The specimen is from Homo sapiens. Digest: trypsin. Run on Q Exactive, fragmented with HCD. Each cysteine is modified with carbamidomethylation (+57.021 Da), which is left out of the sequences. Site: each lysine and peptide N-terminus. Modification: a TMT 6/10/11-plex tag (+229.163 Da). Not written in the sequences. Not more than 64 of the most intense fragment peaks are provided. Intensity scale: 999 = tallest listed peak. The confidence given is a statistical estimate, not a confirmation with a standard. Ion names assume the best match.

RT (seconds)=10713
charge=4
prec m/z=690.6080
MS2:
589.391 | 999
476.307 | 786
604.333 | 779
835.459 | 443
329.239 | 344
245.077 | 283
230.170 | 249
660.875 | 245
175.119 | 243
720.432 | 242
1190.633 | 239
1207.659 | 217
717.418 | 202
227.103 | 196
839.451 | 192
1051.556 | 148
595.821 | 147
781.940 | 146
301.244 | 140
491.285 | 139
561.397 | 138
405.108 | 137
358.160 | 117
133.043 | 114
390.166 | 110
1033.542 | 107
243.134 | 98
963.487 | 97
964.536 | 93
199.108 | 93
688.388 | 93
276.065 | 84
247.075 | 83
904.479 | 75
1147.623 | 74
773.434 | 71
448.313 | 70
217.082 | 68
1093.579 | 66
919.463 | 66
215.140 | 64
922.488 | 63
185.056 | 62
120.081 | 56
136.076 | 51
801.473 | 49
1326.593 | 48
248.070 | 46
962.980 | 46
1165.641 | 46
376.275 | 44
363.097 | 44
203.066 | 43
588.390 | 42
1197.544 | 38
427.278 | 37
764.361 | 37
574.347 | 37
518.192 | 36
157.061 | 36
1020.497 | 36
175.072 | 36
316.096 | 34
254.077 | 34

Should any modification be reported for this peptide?
No, there is none to report.

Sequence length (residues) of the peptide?
21 amino acid residues.

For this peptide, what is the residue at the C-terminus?
That is valine (V).

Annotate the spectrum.
m/z 491.285: y8²⁺
m/z 1207.659: y10 +PE
m/z 604.333: y10²⁺
m/z 660.875: y11²⁺ +I
m/z 717.418: y12²⁺ +L
m/z 781.940: y13²⁺ +E
m/z 839.451: y14²⁺ +D
m/z 919.463: y15²⁺ +C
m/z 962.980: y16²⁺ +S
m/z 1020.497: y17²⁺ +D
m/z 329.239: b1 +V
m/z 476.307: b2 +F
m/z 589.391: b3 +I
m/z 720.432: b4 +M
m/z 835.459: b5 +D
m/z 922.488: b6 +S
m/z 1197.544: b8 +CD
m/z 1326.593: b9 +E
m/z 688.388: y6-NH3
m/z 801.473: y7-NH3
m/z 964.536: y8-NH3
m/z 1093.579: y9-NH3
m/z 1190.633: y10-NH3
m/z 595.821: y10-NH3²⁺
m/z 773.434: y13-NH3²⁺
m/z 904.479: b6-H2O
m/z 301.244: a1
m/z 448.313: a2
m/z 561.397: a3
m/z 175.072: internal DS-CO
m/z 185.056: internal DS-H2O
m/z 199.108: internal PE-CO
m/z 203.066: internal DS
m/z 215.140: internal EL-CO
m/z 217.082: internal DE-CO
m/z 227.103: internal PE
m/z 243.134: internal EL
m/z 245.077: internal DE
m/z 247.075: internal MD
m/z 248.070: internal SC
m/z 276.065: internal CD
m/z 358.160: internal DEL
m/z 363.097: internal DSC
m/z 390.166: internal PEY
m/z 405.108: internal CDE
m/z 518.192: internal CDEL
m/z 764.361: internal PEYLNF
m/z 120.081: Imm-F
m/z 133.043: Imm-C(cam)
m/z 136.076: Imm-Y
m/z 230.170: tag ion
m/z 963.487: y16²⁺+i

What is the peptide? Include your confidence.
VFIMDSCDELIPEYLNFIRGV [high, 99%]

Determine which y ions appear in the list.
y8, y10, y11, y12, y13, y14, y15, y16 and y17.